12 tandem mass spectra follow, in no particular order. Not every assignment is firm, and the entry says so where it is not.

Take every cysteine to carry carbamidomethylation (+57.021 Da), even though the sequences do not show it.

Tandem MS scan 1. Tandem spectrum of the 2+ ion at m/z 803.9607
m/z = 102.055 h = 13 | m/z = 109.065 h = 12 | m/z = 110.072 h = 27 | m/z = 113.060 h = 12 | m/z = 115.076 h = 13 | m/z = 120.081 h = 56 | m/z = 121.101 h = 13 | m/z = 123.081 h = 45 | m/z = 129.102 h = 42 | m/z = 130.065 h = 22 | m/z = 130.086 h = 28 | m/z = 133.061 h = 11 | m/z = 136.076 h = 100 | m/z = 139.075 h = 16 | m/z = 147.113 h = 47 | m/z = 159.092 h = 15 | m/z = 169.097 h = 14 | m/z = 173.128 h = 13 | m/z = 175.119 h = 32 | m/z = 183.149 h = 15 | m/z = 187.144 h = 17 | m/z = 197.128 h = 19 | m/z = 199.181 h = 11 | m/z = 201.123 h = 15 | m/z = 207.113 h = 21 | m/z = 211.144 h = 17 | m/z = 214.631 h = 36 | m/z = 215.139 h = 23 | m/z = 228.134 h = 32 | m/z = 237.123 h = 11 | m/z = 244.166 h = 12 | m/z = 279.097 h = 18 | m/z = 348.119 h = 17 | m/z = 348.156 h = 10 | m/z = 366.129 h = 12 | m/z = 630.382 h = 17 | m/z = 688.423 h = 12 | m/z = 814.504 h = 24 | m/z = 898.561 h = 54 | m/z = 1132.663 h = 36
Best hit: ITYTEAIAILEVAAK picked at isotope +1, fair
Identified fragments: 147.11 = y1 +K, 630.38 = y6, 814.50 = y8 +AI, 215.14 = b2 +IT, 129.10 = y1-H2O, 130.09 = y1-NH3, 201.12 = y2-NH3, 197.13 = b2-H2O, 187.14 = a2, 102.06 = E immonium, 136.08 = Y immonium

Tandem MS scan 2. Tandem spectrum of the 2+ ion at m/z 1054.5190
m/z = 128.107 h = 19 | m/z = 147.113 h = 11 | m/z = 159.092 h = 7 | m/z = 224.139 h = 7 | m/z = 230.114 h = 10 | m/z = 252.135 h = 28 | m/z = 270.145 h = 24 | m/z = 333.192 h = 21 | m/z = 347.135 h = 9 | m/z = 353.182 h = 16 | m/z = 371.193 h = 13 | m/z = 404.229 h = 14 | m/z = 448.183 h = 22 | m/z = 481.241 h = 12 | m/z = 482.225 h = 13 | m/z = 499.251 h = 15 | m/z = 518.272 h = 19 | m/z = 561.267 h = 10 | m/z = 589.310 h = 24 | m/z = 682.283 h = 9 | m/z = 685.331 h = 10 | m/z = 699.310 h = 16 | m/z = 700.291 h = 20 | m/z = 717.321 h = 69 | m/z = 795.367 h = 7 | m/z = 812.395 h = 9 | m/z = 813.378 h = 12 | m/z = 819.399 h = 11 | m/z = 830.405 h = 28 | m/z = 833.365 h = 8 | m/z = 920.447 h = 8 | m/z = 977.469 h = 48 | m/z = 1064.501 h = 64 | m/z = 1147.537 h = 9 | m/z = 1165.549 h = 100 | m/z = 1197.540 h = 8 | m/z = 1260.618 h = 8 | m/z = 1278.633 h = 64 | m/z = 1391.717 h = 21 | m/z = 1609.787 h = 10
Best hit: (+42.01)-NLVSWTSIISGYAMHGMAK, speculative
Identified fragments: 147.11 = y1 +K, 1165.55 = y11, 1278.63 = y12 +I, 270.15 = b2 +(+42.01)-NL, 830.41 = b7, 1147.54 = y11-H2O, 1260.62 = y12-H2O, 252.14 = b2-H2O, 812.40 = b7-H2O, 813.38 = b7-NH3, 159.09 = W immonium

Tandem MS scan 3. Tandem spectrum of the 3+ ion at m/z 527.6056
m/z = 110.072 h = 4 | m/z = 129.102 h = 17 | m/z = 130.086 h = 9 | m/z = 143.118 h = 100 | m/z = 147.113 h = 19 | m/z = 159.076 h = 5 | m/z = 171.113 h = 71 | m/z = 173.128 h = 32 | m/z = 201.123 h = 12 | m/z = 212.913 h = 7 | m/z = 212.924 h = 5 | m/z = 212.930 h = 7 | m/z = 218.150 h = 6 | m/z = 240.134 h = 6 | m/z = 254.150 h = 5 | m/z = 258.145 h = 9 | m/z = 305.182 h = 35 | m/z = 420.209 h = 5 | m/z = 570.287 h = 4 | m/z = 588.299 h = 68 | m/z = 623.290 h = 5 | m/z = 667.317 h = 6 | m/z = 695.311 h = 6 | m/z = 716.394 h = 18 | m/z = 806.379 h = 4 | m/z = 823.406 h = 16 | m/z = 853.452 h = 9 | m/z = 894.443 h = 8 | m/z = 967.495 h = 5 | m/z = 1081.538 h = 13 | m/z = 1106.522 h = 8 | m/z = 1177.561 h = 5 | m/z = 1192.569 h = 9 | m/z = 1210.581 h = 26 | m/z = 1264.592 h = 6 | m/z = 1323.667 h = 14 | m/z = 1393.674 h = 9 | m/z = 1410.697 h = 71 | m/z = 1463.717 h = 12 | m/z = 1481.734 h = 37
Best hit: VASIENNHKPADSAK, fair
Identified fragments: 147.11 = y1 +K, 218.15 = y2 +A, 305.18 = y3 +S, 420.21 = y4 +D, 588.30 = y6 +PA, 716.39 = y7 +K, 853.45 = y8 +H, 967.50 = y9 +N, 1081.54 = y10 +N, 1210.58 = y11 +E, 1323.67 = y12 +I, 1410.70 = y13 +S, 1481.73 = y14 +A, 171.11 = b2 +VA, 258.15 = b3 +S, 129.10 = y1-H2O, 130.09 = y1-NH3, 201.12 = y2-NH3, 570.29 = y6-H2O, 1192.57 = y11-H2O, 1393.67 = y13-NH3, 1463.72 = y14-H2O, 240.13 = b3-H2O, 143.12 = a2, 159.08 = int(AS), 110.07 = H immonium

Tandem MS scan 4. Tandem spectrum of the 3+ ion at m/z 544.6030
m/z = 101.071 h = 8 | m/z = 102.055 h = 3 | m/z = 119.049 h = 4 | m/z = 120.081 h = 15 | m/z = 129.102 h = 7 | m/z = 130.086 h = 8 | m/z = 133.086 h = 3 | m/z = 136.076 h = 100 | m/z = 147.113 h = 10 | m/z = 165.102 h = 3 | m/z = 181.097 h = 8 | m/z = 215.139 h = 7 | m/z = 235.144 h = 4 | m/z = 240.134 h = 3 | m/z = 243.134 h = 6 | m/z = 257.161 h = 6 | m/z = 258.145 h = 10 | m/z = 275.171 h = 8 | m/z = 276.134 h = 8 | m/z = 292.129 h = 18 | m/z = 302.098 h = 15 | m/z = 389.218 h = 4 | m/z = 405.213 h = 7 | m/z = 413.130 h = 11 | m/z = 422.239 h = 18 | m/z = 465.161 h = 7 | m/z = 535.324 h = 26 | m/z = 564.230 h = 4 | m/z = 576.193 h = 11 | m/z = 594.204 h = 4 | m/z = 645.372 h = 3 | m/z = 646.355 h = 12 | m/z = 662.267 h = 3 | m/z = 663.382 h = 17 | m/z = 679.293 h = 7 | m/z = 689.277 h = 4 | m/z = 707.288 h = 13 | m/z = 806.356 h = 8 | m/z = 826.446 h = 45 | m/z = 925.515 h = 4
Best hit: IEN(+0.98)GEYVYQLFQK, good
Modified residues: deamidation on N3
Theoretical neutral mass: 1630.7879 Da
Explained intensity: 87%
Identified fragments: 147.11 = y1 +K, 275.17 = y2 +Q, 422.24 = y3 +F, 535.32 = y4 +L, 663.38 = y5 +Q, 826.45 = y6 +Y, 925.52 = y7 +V, 243.13 = b2 +IE, 707.29 = b6, 806.36 = b7 +V, 129.10 = y1-H2O, 130.09 = y1-NH3, 257.16 = y2-H2O, 258.15 = y2-NH3, 405.21 = y3-NH3, 646.36 = y5-NH3, 689.28 = b6-H2O, 215.14 = a2, 679.29 = a6, 276.13 = int(FQ), 292.13 = int(YQ), 302.10 = int(EN(+0.98)G), 389.22 = int(QLF), 465.16 = int(N(+0.98)GEY), 101.07 = Q immonium, 102.06 = E immonium, 120.08 = F immonium, 136.08 = Y immonium

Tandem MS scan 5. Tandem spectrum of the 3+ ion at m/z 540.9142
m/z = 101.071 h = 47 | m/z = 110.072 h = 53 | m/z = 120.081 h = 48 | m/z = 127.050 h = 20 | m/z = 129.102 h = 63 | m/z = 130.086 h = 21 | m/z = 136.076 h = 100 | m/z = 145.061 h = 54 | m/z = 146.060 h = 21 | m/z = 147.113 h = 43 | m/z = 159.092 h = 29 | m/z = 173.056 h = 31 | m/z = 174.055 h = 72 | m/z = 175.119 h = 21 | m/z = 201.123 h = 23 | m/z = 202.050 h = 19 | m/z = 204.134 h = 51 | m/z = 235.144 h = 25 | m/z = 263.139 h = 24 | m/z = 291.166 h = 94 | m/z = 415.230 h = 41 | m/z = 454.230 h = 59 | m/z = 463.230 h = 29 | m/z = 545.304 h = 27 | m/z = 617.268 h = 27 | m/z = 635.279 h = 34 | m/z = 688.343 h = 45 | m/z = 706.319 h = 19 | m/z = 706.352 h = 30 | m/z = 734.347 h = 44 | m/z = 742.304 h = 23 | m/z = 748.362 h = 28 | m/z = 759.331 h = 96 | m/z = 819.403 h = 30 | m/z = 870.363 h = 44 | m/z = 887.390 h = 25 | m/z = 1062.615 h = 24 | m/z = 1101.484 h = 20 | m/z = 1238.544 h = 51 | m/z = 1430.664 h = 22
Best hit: DGPIHDVQW(+31.99)SYSGK, good
Modified residues: dioxidation on W9
Theoretical neutral mass: 1619.7216 Da
Explained intensity: 69%
Identified fragments: 147.11 = y1 +K, 204.13 = y2 +G, 291.17 = y3 +S, 454.23 = y4 +Y, 759.33 = y6 +W(+31.99)S, 887.39 = y7 +Q, 1101.48 = y9 +DV, 1238.54 = y10 +H, 173.06 = b2 +DG, 635.28 = b6, 734.35 = b7 +V, 129.10 = y1-H2O, 130.09 = y1-NH3, 742.30 = y6-NH3, 870.36 = y7-NH3, 1430.66 = y12-H2O, 617.27 = b6-H2O, 145.06 = a2, 706.35 = a7, 463.23 = int(PIHD), 101.07 = Q immonium, 110.07 = H immonium, 136.08 = Y immonium, 159.09 = W immonium

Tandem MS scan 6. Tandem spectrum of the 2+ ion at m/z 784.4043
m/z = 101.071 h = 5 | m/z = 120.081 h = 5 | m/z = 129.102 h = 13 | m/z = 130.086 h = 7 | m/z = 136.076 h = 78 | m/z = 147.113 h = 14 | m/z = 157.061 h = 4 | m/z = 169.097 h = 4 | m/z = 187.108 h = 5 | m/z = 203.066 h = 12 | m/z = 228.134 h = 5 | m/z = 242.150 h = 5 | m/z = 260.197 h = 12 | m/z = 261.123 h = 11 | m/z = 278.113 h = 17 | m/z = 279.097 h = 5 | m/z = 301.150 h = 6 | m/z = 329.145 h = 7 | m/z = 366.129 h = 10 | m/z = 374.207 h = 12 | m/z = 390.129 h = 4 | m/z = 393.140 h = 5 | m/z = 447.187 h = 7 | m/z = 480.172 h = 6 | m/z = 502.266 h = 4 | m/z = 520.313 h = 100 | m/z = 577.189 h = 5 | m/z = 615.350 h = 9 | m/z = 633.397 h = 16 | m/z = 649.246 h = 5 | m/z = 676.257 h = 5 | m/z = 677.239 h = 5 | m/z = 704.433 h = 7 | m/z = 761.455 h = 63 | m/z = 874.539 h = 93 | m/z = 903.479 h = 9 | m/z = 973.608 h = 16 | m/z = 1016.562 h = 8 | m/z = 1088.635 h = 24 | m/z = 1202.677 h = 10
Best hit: SDYNN(+0.98)VIGALPYLK, firm
Modified residues: deamidation on N5
Theoretical neutral mass: 1566.7930 Da
Explained intensity: 87%
Identified fragments: 147.11 = y1 +K, 260.20 = y2 +L, 520.31 = y4 +PY, 633.40 = y5 +L, 704.43 = y6 +A, 761.46 = y7 +G, 874.54 = y8 +I, 973.61 = y9 +V, 1088.64 = y10 +N(+0.98), 1202.68 = y11 +N, 203.07 = b2 +SD, 366.13 = b3 +Y, 480.17 = b4 +N, 129.10 = y1-H2O, 130.09 = y1-NH3, 577.19 = b5-H2O, 676.26 = b6-H2O, 677.24 = b6-NH3, 242.15 = int(IGA), 261.12 = int(PY), 278.11 = int(YN), 279.10 = int(DY), 329.15 = int(NN(+0.98)V), 374.21 = int(LPY), 393.14 = int(DYN), 136.08 = Y immonium

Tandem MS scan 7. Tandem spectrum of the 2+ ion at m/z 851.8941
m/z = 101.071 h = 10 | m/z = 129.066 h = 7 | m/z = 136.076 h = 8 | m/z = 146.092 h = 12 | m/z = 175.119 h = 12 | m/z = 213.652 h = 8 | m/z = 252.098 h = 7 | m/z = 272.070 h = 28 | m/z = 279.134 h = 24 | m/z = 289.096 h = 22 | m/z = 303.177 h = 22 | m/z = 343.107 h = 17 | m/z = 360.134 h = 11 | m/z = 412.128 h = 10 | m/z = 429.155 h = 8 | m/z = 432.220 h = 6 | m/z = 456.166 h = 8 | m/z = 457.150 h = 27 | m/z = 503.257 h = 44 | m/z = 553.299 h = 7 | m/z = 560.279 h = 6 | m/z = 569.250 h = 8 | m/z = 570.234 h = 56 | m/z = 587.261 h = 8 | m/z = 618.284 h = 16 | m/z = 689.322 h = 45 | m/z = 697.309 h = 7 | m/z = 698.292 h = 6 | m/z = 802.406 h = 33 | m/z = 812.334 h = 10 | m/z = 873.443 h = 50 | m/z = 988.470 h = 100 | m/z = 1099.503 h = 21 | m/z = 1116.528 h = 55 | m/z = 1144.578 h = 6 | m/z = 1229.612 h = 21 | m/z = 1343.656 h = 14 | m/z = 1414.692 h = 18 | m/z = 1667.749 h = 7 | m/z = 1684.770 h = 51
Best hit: QCANLQN(+0.98)AIADAEQR, firm
Modified residues: deamidation on N7
Theoretical neutral mass: 1701.7740 Da
Explained intensity: 81%
Identified fragments: 175.12 = y1 +R, 303.18 = y2 +Q, 432.22 = y3 +E, 503.26 = y4 +A, 618.28 = y5 +D, 689.32 = y6 +A, 802.41 = y7 +I, 873.44 = y8 +A, 988.47 = y9 +N(+0.98), 1116.53 = y10 +Q, 1229.61 = y11 +L, 1343.66 = y12 +N, 1414.69 = y13 +A, 289.10 = b2 +QC, 360.13 = b3 +A, 587.26 = b5 +NL, 1099.50 = y10-NH3, 272.07 = b2-NH3, 343.11 = b3-NH3, 456.17 = b4-H2O, 457.15 = b4-NH3, 569.25 = b5-H2O, 570.23 = b5-NH3, 697.31 = b6-H2O, 698.29 = b6-NH3, 812.33 = b7-H2O, 101.07 = a1

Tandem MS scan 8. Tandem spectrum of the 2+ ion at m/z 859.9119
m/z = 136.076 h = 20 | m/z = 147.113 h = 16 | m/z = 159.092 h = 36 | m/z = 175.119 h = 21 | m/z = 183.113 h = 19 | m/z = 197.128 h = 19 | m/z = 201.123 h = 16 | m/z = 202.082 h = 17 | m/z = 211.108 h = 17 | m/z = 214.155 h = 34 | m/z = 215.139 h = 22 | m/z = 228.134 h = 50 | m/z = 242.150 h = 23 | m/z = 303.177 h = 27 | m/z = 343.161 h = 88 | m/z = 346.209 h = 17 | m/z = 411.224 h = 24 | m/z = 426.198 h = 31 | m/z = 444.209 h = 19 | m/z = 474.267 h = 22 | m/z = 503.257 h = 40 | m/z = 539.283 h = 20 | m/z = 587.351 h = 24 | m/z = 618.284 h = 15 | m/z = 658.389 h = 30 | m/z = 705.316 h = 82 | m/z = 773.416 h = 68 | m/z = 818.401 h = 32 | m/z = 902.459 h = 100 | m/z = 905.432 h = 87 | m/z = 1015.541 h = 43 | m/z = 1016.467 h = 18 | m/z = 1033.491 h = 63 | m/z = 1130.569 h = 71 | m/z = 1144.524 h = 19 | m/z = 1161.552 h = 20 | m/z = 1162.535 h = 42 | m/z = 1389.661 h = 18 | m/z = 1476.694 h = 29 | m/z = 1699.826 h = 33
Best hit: Q(+0.98)ISNLQ(+0.98)QSISDAEQR, good
Modified residues: deamidation on Q1 and deamidation on Q6
Theoretical neutral mass: 1717.8119 Da
Explained intensity: 49%
Identified fragments: 175.12 = y1 +R, 303.18 = y2 +Q, 503.26 = y4 +AE, 618.28 = y5 +D, 705.32 = y6 +S, 818.40 = y7 +I, 905.43 = y8 +S, 1033.49 = y9 +Q, 1162.54 = y10 +Q(+0.98), 1389.66 = y12 +NL, 1476.69 = y13 +S, 444.21 = b4, 1016.47 = y9-NH3, 1144.52 = y10-H2O, 426.20 = b4-H2O, 539.28 = b5-H2O, 215.14 = a2, 183.11 = int(IS-H2O), 201.12 = int(IS), 202.08 = int(SN), 228.13 = int(NL)

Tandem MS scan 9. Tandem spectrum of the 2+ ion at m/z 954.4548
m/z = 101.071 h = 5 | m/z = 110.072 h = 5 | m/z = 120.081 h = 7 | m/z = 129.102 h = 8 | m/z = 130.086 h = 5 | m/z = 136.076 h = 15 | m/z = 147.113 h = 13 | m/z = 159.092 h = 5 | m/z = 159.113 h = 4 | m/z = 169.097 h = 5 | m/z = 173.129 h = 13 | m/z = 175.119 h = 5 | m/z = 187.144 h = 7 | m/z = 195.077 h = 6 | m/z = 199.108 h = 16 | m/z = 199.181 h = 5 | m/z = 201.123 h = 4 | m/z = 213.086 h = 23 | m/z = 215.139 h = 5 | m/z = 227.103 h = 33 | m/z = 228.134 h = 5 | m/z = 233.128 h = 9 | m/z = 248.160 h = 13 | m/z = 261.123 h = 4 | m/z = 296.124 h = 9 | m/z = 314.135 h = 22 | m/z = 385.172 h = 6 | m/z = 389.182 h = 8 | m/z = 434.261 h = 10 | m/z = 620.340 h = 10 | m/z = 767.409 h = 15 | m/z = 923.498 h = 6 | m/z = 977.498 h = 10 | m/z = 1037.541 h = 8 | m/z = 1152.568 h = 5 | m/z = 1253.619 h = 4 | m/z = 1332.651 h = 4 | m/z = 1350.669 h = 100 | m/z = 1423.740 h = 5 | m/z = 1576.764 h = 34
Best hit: (+42.01)-TSTPEPTDNGVFWSVTK, good
Modified residues: acetylation on the N-terminus
Theoretical neutral mass: 1906.8949 Da
Explained intensity: 75%
Identified fragments: 147.11 = y1 +K, 248.16 = y2 +T, 434.26 = y4 +SV, 620.34 = y5 +W, 767.41 = y6 +F, 923.50 = y8 +GV, 1037.54 = y9 +N, 1152.57 = y10 +D, 1253.62 = y11 +T, 1350.67 = y12 +P, 1576.76 = y14 +PE, 129.10 = y1-H2O, 130.09 = y1-NH3, 1332.65 = y12-H2O, 213.09 = b2-H2O, 314.14 = b3-H2O, 173.13 = int(VT-CO), 199.11 = int(TP), 201.12 = int(VT), 227.10 = int(PE), 120.08 = F immonium, 159.09 = W immonium

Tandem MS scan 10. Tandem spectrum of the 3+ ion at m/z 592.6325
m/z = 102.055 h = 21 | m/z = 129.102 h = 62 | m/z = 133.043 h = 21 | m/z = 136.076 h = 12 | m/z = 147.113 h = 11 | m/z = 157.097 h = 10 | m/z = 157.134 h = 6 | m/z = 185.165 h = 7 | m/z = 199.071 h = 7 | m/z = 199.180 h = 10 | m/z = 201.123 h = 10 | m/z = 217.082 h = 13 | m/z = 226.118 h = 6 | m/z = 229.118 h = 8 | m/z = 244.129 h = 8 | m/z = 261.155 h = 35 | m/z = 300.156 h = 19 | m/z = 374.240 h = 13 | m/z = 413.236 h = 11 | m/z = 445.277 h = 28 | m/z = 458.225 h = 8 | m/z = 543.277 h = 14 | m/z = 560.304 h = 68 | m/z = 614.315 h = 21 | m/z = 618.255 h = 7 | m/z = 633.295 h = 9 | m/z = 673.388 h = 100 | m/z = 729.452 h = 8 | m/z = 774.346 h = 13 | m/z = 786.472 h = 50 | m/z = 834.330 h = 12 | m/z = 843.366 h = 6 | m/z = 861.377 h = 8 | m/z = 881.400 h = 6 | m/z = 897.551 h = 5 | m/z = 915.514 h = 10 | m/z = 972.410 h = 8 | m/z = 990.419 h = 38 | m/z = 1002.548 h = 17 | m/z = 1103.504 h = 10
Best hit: GVKEEACSEIIDALNK, fair
Identified fragments: 147.11 = y1 +K, 261.16 = y2 +N, 374.24 = y3 +L, 445.28 = y4 +A, 560.30 = y5 +D, 673.39 = y6 +I, 786.47 = y7 +I, 915.51 = y8 +E, 1002.55 = y9 +S, 157.10 = b2 +GV, 543.28 = b5 +KEE, 614.32 = b6 +A, 774.35 = b7 +C, 861.38 = b8 +S, 990.42 = b9 +E, 1103.50 = b10 +I, 244.13 = y2-NH3, 843.37 = b8-H2O, 972.41 = b9-H2O, 129.10 = a2, 199.07 = int(SE-H2O), 201.12 = int(ID-CO), 217.08 = int(SE), 229.12 = int(ID), 300.16 = int(IDA), 413.24 = int(IIDA), 458.23 = int(KEEA), 102.06 = E immonium, 133.04 = C(cam) immonium

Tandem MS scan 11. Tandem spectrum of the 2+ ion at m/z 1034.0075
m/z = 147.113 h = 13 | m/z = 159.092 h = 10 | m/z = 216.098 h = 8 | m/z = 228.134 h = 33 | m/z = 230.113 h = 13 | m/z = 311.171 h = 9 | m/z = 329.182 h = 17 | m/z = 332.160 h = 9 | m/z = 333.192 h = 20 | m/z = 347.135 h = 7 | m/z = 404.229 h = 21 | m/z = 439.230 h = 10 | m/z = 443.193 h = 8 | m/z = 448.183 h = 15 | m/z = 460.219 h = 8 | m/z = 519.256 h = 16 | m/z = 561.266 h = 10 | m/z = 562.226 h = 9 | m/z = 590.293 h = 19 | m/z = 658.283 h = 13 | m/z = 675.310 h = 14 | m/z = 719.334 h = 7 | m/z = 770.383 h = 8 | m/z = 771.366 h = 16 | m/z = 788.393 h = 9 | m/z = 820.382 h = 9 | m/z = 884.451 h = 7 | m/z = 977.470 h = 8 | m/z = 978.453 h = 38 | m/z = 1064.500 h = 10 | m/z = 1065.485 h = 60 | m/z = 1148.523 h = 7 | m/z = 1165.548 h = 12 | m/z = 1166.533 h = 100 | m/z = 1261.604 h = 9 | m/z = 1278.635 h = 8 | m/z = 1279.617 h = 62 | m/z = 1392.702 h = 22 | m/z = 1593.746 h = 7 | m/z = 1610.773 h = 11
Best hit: NLVSWTSIISGYAMHGMAK picked at isotope +1, fair
Identified fragments: 147.11 = y1 +K, 1165.55 = y11, 1278.64 = y12 +I, 228.13 = b2 +NL, 788.39 = b7, 332.16 = y3-NH3, 1148.52 = y11-NH3, 1261.60 = y12-NH3, 770.38 = b7-H2O, 771.37 = b7-NH3, 884.45 = b8-NH3, 159.09 = W immonium

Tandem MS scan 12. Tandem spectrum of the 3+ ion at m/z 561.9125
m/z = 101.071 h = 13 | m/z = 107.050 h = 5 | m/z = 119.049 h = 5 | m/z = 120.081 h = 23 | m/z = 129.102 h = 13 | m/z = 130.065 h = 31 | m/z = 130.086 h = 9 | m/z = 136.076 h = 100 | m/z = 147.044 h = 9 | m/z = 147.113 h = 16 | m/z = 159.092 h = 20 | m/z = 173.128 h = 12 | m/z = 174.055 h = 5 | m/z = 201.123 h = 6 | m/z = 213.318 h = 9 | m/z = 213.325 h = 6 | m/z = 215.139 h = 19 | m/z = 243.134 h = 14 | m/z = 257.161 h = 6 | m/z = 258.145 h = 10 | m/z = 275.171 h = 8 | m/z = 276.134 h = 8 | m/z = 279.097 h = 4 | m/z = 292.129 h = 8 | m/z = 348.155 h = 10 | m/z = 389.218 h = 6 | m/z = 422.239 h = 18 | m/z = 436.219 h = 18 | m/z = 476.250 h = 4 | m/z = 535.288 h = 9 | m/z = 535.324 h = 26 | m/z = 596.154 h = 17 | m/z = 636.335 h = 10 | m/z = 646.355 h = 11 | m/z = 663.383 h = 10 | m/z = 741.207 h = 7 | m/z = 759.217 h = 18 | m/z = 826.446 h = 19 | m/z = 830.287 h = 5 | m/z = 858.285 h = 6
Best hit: IENGEYVYQLFQK with an iron(III) ion in place of three protons (+52.911 Da); the site is not settled, good
Identified fragments: 147.11 = y1 +K, 275.17 = y2 +Q, 422.24 = y3 +F, 535.32 = y4 +L, 663.38 = y5 +Q, 826.45 = y6 +Y, 596.15 = b5, 759.22 = b6 +Y, 858.29 = b7 +V, 129.10 = y1-H2O, 130.09 = y1-NH3, 257.16 = y2-H2O, 258.15 = y2-NH3, 646.36 = y5-NH3, 741.21 = b6-H2O, 830.29 = a7, 276.13 = int(FQ), 292.13 = int(YQ), 389.22 = int(QLF), 101.07 = Q immonium, 120.08 = F immonium, 136.08 = Y immonium

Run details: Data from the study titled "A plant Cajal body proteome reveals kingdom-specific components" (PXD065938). The sample was taken from Nicotiana benthamiana. Formaldehyde-fixed leaves; FANS then FAPS of CoilinA-GFP particles, ultracentrifugation; or TurboID biotin labelling with streptavidin enrichment. SDS-PAGE in-gel digestion, C18 StageTips; nanoLC-MS/MS on Exploris 480 (top20 HCD) or Q Exactive HF (top7). Proteolysis was carried out with trypsin. Multiply charged fragments may be listed at their singly charged m/z, since the data were charge-deconvoluted.